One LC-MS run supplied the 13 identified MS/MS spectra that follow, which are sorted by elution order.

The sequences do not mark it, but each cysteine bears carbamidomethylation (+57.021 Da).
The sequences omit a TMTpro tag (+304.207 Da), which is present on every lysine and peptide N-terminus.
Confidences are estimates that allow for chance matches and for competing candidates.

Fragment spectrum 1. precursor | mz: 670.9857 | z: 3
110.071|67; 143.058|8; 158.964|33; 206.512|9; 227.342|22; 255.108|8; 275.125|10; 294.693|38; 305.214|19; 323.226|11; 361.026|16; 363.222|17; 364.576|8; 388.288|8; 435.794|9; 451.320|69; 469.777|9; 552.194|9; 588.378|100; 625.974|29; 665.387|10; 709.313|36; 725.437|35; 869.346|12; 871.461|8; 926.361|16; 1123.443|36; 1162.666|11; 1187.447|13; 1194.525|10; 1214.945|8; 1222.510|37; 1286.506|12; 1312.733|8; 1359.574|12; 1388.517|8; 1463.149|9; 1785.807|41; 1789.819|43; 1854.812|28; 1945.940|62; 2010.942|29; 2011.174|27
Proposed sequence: CEDCGM[Oxidation]NVHHK, 99%
Calculated monoisotopic mass: 2009.9367 Da
Bond coverage: 8 of 10
Source protein: Protein kinase C delta type (Prkcd, P09215)
Peak assignments:
ion	m/z
imm H	110.07
int(HH)	275.13
y2^2	294.69
cleaved tag	305.21
y3^2	363.22
y1	451.32
y5^2	469.78
y2	588.38
b3	709.31
y3	725.44
b4	869.35
b5	926.36
b7-CH4SO	1123.44
b7	1187.45
b8-CH4SO	1222.51
b8	1286.51
b9-CH4SO	1359.57
precursor	2010.94

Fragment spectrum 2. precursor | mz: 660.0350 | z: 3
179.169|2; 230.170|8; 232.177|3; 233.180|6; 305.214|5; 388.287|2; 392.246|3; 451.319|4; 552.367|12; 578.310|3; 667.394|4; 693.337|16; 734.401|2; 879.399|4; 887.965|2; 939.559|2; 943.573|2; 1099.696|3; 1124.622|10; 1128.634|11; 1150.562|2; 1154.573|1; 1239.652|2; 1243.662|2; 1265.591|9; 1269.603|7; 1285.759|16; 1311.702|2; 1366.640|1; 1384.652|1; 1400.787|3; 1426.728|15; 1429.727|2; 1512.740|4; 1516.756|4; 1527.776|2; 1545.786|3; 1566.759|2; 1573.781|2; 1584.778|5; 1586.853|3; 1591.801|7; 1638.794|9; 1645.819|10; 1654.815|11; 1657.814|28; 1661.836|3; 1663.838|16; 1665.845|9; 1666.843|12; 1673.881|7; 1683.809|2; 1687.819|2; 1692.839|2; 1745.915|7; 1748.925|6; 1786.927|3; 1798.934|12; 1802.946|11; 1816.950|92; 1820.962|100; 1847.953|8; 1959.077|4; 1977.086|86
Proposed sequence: SGEDGEKDTK, 90%
Calculated monoisotopic mass: 1977.0836 Da
Bond coverage: 7 of 9
Source protein: Matrin-3 (Matr3, P43244)
Peak assignments:
ion	m/z
cleaved tag	305.21
b1	392.25
y1	451.32
y2	552.37
b3	578.31
y3	667.39
b4	693.34
b6	879.40
y4	1099.70
y6	1285.76
b7	1311.70
y7	1400.79
b8	1426.73
b9	1527.78
y9	1586.85

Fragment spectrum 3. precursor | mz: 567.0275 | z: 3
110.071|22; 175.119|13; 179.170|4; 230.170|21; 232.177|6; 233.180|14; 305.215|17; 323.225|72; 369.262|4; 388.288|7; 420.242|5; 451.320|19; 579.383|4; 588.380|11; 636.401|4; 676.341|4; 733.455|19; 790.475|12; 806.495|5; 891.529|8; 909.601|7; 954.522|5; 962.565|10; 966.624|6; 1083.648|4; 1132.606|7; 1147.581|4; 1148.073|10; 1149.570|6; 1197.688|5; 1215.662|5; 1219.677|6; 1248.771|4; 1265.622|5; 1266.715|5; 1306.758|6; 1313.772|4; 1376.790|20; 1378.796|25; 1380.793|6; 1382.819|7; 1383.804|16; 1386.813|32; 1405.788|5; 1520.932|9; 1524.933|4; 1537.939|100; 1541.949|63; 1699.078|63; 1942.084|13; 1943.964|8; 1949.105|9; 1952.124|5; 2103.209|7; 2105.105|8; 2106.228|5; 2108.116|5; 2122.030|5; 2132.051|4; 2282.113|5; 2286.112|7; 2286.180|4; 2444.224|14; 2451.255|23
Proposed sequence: KATGPGQK, 90%
Calculated monoisotopic mass: 1698.0610 Da
Bond coverage: 7 of 7
Peak assignments:
ion	m/z
cleaved tag	305.22
b1^2	369.26
y1	451.32
y2	579.38
y3	636.40
y4	733.46
y5	790.48
y6	891.53
b3	909.60
y7	962.57
b4	966.62
precursor	1699.08

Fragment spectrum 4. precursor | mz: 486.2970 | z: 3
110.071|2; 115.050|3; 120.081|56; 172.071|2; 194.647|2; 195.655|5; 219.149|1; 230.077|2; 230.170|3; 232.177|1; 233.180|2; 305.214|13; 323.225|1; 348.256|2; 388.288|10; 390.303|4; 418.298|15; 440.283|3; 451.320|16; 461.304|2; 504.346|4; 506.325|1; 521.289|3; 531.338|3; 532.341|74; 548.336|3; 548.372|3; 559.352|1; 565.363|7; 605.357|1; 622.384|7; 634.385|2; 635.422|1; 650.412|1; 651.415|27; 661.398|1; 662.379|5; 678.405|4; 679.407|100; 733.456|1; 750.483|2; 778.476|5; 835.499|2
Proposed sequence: INFVGGNK, 99%
Calculated monoisotopic mass: 1455.8695 Da
Bond coverage: 7 of 7
Source protein: Zinc finger RNA-binding protein (Zfr, A0A8L2RAI7)
Peak assignments:
ion	m/z
int(GG)	115.05
imm F	120.08
int(GN)	172.07
cleaved tag	305.21
a1	390.30
b1	418.30
y1	451.32
a2	504.35
b2	532.34
y2-NH3	548.34
y2	565.36
y3-NH3	605.36
y3	622.38
a3	651.42
b3-H2O	661.40
b3-NH3	662.38
b3	679.41
a4	750.48
b4	778.48
b5	835.50

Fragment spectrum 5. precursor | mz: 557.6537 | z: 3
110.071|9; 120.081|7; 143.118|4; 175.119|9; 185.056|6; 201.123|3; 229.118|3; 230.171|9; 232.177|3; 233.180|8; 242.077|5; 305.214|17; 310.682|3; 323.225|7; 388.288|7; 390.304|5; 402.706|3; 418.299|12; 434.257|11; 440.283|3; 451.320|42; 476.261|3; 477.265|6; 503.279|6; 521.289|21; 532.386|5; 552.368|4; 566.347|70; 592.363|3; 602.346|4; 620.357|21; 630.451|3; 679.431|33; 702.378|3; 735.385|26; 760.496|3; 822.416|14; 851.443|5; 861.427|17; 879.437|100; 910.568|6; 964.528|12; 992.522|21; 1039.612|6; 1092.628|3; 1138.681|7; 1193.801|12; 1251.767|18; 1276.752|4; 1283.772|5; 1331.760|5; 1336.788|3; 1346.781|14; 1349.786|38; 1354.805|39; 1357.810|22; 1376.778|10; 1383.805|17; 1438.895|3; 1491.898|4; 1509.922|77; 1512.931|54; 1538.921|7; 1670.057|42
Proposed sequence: ESVDSGLLDK, 99%
Calculated monoisotopic mass: 1669.9384 Da
Bond coverage: 9 of 9
Source protein: Sorting nexin 19 (Snx19, D3ZXB9)
Peak assignments:
ion	m/z
int(LD-CO)	201.12
int(LD)	229.12
cleaved tag	305.21
b1	434.26
y1	451.32
b2-H2O	503.28
b2	521.29
y2	566.35
a3	592.36
b3-H2O	602.35
b3	620.36
y3	679.43
b4	735.39
b5	822.42
a6	851.44
b6-H2O	861.43
b6	879.44
a7	964.53
b7	992.52

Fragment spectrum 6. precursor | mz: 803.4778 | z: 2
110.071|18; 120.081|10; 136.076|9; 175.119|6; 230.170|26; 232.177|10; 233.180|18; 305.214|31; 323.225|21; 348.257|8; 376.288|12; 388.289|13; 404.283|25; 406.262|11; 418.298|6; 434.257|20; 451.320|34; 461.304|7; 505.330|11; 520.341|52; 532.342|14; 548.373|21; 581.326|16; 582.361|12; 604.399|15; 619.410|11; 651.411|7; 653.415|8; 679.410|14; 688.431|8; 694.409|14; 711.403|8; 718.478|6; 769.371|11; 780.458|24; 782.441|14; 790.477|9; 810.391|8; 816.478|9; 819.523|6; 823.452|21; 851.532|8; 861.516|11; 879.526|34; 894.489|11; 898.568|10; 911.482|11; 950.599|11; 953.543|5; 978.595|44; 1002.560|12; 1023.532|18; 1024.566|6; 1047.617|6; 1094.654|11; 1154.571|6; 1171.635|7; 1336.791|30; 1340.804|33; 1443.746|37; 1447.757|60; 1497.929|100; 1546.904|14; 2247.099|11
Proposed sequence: TVVWYTTK, 90%
Calculated monoisotopic mass: 1604.9423 Da
Bond coverage: 6 of 7
Source protein: Tissue alpha-L-fucosidase (Fuca1, P17164)
Peak assignments:
ion	m/z
imm Y	136.08
cleaved tag	305.21
b1	406.26
y1	451.32
b2	505.33
b3	604.40
y3	653.42
b4	790.48
y4	816.48
b5	953.54
y5	1002.56
Probable co-eluting peptide: EFIEAEMK [z=2] - b2 581.33, y2 582.36, b3 694.41, y3 711.40, y4 782.44, b4 823.45, b5 894.49, y5 911.48, b6 1023.53, y6 1024.57, b7 1154.57, y7 1171.64

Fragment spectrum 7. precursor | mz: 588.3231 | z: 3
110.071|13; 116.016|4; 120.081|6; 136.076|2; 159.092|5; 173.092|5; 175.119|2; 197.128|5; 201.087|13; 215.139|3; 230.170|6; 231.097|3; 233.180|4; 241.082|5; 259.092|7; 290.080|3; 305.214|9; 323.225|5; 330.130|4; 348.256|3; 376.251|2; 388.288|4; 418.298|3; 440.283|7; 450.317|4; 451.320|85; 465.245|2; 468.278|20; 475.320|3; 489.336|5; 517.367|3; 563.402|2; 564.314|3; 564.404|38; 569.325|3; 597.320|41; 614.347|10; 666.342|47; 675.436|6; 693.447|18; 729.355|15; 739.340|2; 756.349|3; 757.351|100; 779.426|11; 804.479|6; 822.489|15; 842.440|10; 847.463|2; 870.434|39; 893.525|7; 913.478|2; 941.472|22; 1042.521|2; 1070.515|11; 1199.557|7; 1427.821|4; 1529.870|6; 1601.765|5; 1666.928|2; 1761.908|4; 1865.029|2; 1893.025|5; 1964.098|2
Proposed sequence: YECLAEEIK, 99%
Calculated monoisotopic mass: 1761.9468 Da
Bond coverage: 8 of 8
Source protein: DnaJ heat shock protein family (Hsp40) member C13 (Dnajc13, A0A8I6AFJ7)
Peak assignments:
ion	m/z
imm Y	136.08
int(AE-CO)	173.09
int(AE)	201.09
int(EE-CO)	231.10
int(EE-H2O)	241.08
int(EE)	259.09
int(EC)	290.08
cleaved tag	305.21
int(AEE)	330.13
a1	440.28
y1	451.32
b1	468.28
y2	564.40
a2	569.33
b2	597.32
y3-H2O	675.44
y3	693.45
a3	729.36
b3-H2O	739.34
b3	757.35
y4-H2O	804.48
y4	822.49
a4	842.44
b4	870.43
y5	893.53
a5	913.48
b5	941.47
a6	1042.52
b6	1070.52
b7	1199.56

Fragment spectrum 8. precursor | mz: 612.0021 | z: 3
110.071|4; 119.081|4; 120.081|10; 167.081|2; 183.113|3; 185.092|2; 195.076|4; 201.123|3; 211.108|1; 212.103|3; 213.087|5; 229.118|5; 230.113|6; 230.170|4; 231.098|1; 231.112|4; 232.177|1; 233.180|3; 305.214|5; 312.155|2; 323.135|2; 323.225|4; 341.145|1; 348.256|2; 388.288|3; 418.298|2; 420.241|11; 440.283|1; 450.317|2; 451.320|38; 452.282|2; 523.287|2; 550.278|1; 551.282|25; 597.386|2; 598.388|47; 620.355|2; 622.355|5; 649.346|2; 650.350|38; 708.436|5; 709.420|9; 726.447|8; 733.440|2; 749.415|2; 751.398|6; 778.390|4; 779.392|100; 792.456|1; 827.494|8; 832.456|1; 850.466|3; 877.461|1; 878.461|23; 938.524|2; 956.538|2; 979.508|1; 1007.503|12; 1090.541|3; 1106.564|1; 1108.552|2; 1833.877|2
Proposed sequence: DMVEVETQFK, 99%
Calculated monoisotopic mass: 1832.9839 Da
Bond coverage: 9 of 9
Source protein: Endoplasmic reticulum aminopeptidase 1 (Erap1, Q9JJ22)
Peak assignments:
ion	m/z
imm F	120.08
int(VE-CO)	201.12
int(VE-H2O)	211.11
int(TQ-H2O)	212.10
int(ET-H2O)	213.09
int(VE)	229.12
int(TQ)	230.11
int(ET)	231.10
cleaved tag	305.21
b1	420.24
y1	451.32
a2	523.29
b2	551.28
y2	598.39
a3	622.36
b3	650.35
y3-H2O	708.44
y3-NH3	709.42
y3	726.45
a4	751.40
b4	779.39
y4	827.49
a5	850.47
b5	878.46
y5-H2O	938.52
y5	956.54
a6	979.51
b6	1007.50
b7-H2O	1090.54
b7	1108.55

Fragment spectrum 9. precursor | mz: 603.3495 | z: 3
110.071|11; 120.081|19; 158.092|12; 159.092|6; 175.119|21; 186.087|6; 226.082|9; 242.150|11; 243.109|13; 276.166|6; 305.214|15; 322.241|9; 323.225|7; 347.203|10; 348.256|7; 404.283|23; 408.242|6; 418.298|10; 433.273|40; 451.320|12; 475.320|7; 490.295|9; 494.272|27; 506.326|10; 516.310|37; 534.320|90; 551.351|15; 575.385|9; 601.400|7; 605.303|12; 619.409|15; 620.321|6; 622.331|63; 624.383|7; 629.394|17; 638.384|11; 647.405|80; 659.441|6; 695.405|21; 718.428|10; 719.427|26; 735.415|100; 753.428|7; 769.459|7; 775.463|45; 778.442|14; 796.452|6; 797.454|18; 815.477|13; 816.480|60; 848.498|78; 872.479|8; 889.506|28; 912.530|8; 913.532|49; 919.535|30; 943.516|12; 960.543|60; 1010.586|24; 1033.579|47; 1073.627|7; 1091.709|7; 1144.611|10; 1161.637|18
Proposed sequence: QTLQNALIQFATR, 99%
Calculated monoisotopic mass: 1807.0277 Da
Bond coverage: 12 of 12
Peak assignments:
ion	m/z
imm F	120.08
y1-NH3	158.09
y1	175.12
int(NA)	186.09
int(LQ)	242.15
int(QN)	243.11
y2	276.17
cleaved tag	305.21
y3	347.20
b1	433.27
y4	494.27
a2	506.33
b2-H2O	516.31
b2	534.32
y5-NH3	605.30
a3	619.41
y5	622.33
b3-H2O	629.39
b3	647.41
y6	735.42
b4	775.46
y7	848.50
b5-NH3	872.48
b5	889.51
y8	919.54
b6-NH3	943.52
b6	960.54
y9	1033.58
b7	1073.63
y10-NH3	1144.61
y10	1161.64

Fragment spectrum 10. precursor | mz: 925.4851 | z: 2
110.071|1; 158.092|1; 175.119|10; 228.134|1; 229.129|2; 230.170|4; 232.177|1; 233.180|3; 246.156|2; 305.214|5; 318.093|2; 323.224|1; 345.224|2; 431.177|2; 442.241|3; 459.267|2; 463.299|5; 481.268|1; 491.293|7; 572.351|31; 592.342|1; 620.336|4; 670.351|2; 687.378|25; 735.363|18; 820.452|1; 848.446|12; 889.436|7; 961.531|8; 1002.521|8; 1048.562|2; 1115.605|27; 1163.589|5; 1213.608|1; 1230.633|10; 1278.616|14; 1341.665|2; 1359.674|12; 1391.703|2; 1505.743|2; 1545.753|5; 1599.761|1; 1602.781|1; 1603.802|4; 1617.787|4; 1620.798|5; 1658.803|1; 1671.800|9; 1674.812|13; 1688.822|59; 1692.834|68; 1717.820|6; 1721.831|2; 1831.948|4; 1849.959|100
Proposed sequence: WEDILSDDINVAR, 99%
Calculated monoisotopic mass: 1848.9542 Da
Bond coverage: 12 of 12
Source protein: Cartilage acidic protein 1 (Crtac1, A0A096MJG4)
Peak assignments:
ion	m/z
y1-NH3	158.09
y1	175.12
int(IN)	228.13
y2-NH3	229.13
y2	246.16
cleaved tag	305.21
int(SDD)	318.09
y3	345.22
int(LSDD)	431.18
y4-NH3	442.24
y4	459.27
a1	463.30
b1	491.29
y5	572.35
a2	592.34
b2	620.34
y6-NH3	670.35
y6	687.38
b3	735.36
a4	820.45
b4	848.45
y8	889.44
b5	961.53
y9	1002.52
b6	1048.56
y10	1115.61
b7	1163.59
y11-NH3	1213.61
y11	1230.63
b8	1278.62
y12-H2O	1341.67
y12	1359.67
b9	1391.70
b10	1505.74
precursor	1849.96

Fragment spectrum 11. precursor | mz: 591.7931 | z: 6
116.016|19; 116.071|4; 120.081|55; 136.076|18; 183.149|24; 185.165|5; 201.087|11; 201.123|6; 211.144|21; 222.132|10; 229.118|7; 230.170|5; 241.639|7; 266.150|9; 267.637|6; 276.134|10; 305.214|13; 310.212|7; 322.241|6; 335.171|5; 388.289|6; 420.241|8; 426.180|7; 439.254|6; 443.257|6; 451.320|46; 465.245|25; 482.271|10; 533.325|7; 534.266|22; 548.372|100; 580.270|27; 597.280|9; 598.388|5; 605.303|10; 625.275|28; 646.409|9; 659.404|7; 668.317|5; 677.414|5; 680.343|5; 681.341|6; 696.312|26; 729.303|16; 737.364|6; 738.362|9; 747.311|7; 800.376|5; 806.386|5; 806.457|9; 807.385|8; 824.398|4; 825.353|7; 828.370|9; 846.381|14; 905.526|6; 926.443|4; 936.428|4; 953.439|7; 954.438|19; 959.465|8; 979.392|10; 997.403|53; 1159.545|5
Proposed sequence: CCAEGDPPACYGTVLAEFQPLVEEPK, 90%
Calculated monoisotopic mass: 3544.7174 Da
Bond coverage: 10 of 25
Source protein: Albumin (Alb, P02770)
Peak assignments:
ion	m/z
imm F	120.08
imm Y	136.08
int(PL-CO)	183.15
int(AE)	201.09
int(TV)	201.12
int(PL)	211.14
int(VE)	229.12
int(PPA)	266.15
int(FQ)	276.13
cleaved tag	305.21
int(PLV)	310.21
int(PPAC)	426.18
int(PLVE)	439.25
y1	451.32
b1	465.25
y2	548.37
a2	597.28
b2	625.28
y3-H2O	659.40
a3	668.32
y3	677.41
b3	696.31
y4	806.46
b4	825.35
y5	905.53
b6-H2O	979.39
b6	997.40

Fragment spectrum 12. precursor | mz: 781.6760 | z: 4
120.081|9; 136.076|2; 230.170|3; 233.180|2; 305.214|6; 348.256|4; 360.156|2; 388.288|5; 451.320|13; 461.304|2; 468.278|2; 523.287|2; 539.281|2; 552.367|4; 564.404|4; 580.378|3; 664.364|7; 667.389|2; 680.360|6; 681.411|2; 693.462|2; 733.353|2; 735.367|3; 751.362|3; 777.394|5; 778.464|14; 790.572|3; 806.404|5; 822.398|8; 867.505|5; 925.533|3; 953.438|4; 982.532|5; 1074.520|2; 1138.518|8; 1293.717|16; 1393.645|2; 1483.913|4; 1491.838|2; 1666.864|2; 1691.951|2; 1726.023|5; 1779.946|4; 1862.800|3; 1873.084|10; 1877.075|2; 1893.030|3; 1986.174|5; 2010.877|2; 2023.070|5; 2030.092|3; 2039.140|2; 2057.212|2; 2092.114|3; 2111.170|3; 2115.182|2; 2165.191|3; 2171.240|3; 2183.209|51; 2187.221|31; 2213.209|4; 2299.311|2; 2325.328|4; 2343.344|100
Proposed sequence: M[Oxidation]SPDAMNALFKPTIDSIIEHLR, 85% / MSPDAM[Oxidation]NALFKPTIDSIIEHLR, 15%
Calculated monoisotopic mass: 3122.6754 Da
Bond coverage: 12 of 21
Source protein: Heat shock 70 kDa protein 12A (Hspa12a, A0A8I6A691)
Peak assignments, assuming the first:
ion	m/z
imm F	120.08
cleaved tag	305.21
b2	539.28
y5	667.39
int(LFK)	693.46
b4-H2O	733.35
b4	751.36
b5	822.40
y7	867.51
b6	953.44
y8	982.53
b8-CH4SO	1074.52
b8	1138.52
y11	1293.72
y12	1726.02
y13	1873.08
y14	1986.17
y15	2057.21
y16	2171.24

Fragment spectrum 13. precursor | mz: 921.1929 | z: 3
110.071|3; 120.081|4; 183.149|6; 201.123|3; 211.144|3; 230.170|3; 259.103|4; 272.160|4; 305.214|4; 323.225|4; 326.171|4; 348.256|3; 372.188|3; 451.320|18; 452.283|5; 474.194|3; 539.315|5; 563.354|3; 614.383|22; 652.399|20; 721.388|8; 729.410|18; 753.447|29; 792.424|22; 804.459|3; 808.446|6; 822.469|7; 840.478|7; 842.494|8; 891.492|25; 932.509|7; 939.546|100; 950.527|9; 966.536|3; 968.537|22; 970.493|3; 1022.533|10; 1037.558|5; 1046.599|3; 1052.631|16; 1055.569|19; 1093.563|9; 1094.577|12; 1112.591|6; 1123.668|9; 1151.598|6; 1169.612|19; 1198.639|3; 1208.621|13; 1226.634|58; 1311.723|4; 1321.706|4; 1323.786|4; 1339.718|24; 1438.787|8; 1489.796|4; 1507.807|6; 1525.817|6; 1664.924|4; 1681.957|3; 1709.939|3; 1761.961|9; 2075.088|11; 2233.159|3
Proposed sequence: FSITSQSGGGLVSLALPLDYK, 99%
Calculated monoisotopic mass: 2760.5559 Da
Bond coverage: 20 of 20
Peak assignments:
ion	m/z
imm F	120.08
int(LP-CO)	183.15
int(SI)	201.12
int(LP)	211.14
int(SGGG)	259.10
int(SLA)	272.16
cleaved tag	305.21
int(PLD)	326.17
y1	451.32
b1	452.28
b2	539.32
y2	614.38
b3	652.40
y3	729.41
b4	753.45
b5-H2O	822.47
b5	840.48
y4	842.49
y5	939.55
b6-H2O	950.53
b6	968.54
b7-H2O	1037.56
y6	1052.63
b7	1055.57
b8-H2O	1094.58
b8	1112.59
y7	1123.67
b9-H2O	1151.60
b9	1169.61
a10	1198.64
b10-H2O	1208.62
b10	1226.63
a11	1311.72
b11-H2O	1321.71
y9	1323.79
b11	1339.72
b12	1438.79
b13-H2O	1507.81
b13	1525.82
b15	1709.94

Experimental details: Taxonomy: Rattus norvegicus. Experimental condition: material: hippocampus; time: aged (70 weeks old at start); tmt mix: ethanol gavage and water gavage rats; fraction: 19. Enzymatic digestion was performed using trypsin. These spectra were measured on Q Exactive HF.